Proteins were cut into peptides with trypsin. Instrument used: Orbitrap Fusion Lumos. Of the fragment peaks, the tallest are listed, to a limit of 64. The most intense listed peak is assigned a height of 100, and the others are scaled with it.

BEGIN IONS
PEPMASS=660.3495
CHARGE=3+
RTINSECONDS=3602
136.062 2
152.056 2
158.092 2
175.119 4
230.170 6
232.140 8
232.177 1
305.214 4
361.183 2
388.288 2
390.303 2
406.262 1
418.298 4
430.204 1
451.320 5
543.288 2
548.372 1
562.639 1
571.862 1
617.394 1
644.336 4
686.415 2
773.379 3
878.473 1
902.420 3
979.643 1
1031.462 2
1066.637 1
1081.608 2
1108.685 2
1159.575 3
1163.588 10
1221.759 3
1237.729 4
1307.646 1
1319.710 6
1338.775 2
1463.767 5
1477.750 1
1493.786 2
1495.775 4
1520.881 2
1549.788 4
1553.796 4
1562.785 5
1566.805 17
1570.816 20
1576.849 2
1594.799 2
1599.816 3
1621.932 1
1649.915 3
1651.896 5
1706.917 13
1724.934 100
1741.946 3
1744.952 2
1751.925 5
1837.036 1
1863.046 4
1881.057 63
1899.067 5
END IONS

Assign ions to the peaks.
y1 +R = 175.119; y2 +G = 232.140; y3 +E = 361.183; b1 +(tmtpro)-I = 418.298; b3 +K(tmtpro)E = 979.643; b4 +E = 1108.685; b5 +E = 1237.729; b6 +T = 1338.775; y1-NH3 = 158.092; y4-H3PO4 = 430.204; y5-H3PO4 = 543.288; y6-H3PO4 = 644.336; y7-H3PO4 = 773.379; y8-H3PO4 = 902.420; y9-H3PO4 = 1031.462; y10-H3PO4 = 1463.767; b8-H3PO4 = 1520.881; b9-H3PO4 = 1649.915; a1 = 390.303; whole tag = 305.214

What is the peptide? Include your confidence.
1. (tmtpro)-IK(tmtpro)EEETLS(ph)EGR (secure, 99%)

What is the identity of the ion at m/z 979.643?
The ion b3 gives the peak at m/z 979.643; it corresponds to the first 3 residues (IKE), charge 1+.

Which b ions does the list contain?
b1, b3, b4, b5 and b6.